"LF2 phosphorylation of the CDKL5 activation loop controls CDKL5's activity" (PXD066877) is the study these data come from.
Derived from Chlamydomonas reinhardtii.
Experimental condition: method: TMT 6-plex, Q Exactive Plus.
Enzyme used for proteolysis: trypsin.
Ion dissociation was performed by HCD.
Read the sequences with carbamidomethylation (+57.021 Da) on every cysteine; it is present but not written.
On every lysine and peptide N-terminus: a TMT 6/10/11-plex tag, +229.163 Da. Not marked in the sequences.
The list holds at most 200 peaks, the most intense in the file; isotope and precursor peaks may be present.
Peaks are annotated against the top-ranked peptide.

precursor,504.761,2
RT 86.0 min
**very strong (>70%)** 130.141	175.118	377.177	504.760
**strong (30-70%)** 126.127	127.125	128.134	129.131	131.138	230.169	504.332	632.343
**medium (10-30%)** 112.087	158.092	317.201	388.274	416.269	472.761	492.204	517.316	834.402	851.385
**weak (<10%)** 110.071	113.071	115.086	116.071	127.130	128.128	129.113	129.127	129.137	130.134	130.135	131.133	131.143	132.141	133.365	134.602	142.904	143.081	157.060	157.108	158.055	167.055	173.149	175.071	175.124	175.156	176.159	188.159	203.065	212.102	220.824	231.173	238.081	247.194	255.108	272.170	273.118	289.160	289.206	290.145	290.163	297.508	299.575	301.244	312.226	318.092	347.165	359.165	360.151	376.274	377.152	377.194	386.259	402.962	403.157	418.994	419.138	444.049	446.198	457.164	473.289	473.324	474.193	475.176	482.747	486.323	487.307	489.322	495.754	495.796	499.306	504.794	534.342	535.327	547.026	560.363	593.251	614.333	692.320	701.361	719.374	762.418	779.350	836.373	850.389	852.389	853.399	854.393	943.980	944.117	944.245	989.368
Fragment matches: 175.118 is y1 +R; 290.145 is y2 +D; 377.177 is y3 +S; 492.204 is y4 +D; 593.251 is y5 +T; 692.320 is y6 +V; 317.201 is b1 +S; 416.269 is b2 +V; 517.316 is b3 +T; 632.343 is b4 +D; 719.374 is b5 +S; 834.402 is b6 +D; 157.108 is y1-H2O; 158.092 is y1-NH3; 273.118 is y2-NH3; 359.165 is y3-H2O; 360.151 is y3-NH3; 474.193 is y4-H2O; 475.176 is y4-NH3; 499.306 is b3-H2O; 614.333 is b4-H2O; 701.361 is b5-H2O; 289.206 is a1; 388.274 is a2; 489.322 is a3; 495.754 is p-H2O++; 504.760 is p++; 175.071 is int(DS-CO); 203.065 is int(DS); 318.092 is int(DSD); 419.138 is int(TDSD); 112.087 is immonium R-NH3; 129.113 is immonium R; 230.169 is cleaved tag; 126.127 is tag reporter; 127.125 is tag reporter; 127.130 is tag reporter; 128.128 is tag reporter; 128.134 is tag reporter; 129.127 is tag reporter; 129.131 is tag reporter; 129.137 is tag reporter; 130.134 is tag reporter; 130.135 is tag reporter; 130.141 is tag reporter; 131.133 is tag reporter; 131.138 is tag reporter; 131.143 is tag reporter; 132.141 is tag reporter M+1; 231.173 is cleaved tag M+1
Top candidate: SVTDSDR
Probability: 0.99
Modified residues: only the fixed ones; Chemical formula: C37[13C]4H70N11[15N]O17; Protein's organism: Chlamydomonas reinhardtii; Measured neutral mass: 1007.507 Da; Order taken from the database: none